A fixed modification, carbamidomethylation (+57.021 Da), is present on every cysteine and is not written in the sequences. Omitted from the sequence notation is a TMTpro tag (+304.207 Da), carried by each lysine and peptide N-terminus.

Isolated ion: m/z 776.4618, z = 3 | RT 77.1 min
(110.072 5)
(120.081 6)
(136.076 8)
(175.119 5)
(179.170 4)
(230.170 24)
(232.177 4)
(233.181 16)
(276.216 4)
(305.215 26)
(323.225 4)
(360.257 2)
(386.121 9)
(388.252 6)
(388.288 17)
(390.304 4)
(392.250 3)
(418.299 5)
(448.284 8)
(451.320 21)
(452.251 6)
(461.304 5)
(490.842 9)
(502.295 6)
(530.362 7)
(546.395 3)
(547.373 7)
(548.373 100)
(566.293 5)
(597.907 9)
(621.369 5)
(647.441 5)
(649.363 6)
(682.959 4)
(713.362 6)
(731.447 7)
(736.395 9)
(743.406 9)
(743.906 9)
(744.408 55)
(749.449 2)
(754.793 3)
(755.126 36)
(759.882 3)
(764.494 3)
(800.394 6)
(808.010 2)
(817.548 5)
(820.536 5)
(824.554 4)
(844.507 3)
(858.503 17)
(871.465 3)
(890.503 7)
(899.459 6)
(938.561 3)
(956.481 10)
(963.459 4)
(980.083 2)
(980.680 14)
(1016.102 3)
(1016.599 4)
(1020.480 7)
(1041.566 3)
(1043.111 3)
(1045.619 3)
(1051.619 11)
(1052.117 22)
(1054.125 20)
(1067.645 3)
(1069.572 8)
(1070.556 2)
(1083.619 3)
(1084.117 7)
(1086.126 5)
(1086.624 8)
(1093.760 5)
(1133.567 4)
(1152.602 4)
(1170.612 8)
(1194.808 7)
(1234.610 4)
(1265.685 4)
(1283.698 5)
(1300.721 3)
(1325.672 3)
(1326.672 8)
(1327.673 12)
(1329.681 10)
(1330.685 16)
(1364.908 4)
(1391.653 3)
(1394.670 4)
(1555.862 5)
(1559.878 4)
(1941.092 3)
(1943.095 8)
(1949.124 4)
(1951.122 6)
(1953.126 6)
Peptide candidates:
#1 M[Oxidation]NFSYGLTIKPK - 99%
Mods: oxidation on M1
Molecular formula: C89[13C]21H178N18[15N]6O27S
Monoisotopic mass: 2326.3541 Da
Mass error: +4.1 ppm
Intensity explained: 46%
Bonds covered: 11 of 11
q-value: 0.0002
Source protein: Cytochrome P450 1B1 (CYP1B1, Q16678)
Protein positions: 503-514
Organism: Homo sapiens
Neutral mass: 2326.364 Da
Peaks accounted for:
imm F 120.081
imm Y 136.076
tag ion 305.215
y1 451.320
b1 452.251
y3^2 490.842
b2-CH4SO 502.295
y2-H2O 530.362
y2 548.373
b2 566.293
y5^2 597.907
internal TIK 647.441
b3-CH4SO 649.363
y7^2 682.959
b3 713.362
b4-CH4SO 736.395
precursor-CH4SO^3 755.126
y8^2 764.494
b4 800.394
y9^2 808.010
b10^2 890.503
b5-CH4SO 899.459
y11^2 938.561
b6-CH4SO 956.481
b5 963.459
y3 980.680
b6 1020.480
b7-CH4SO 1069.572
y4 1093.760
b7 1133.567
b8-CH4SO 1170.612
y5 1194.808
b8 1234.610
b9-CH4SO 1283.698
b9-H2O 1329.681
y7 1364.908

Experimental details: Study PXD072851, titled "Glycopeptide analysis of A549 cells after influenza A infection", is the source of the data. The sample: organism: Homo sapiens; influenza A virus; strain: A549; material: cells; fraction: F14. The digesting enzyme was trypsin. Acquired with HCD fragmentation.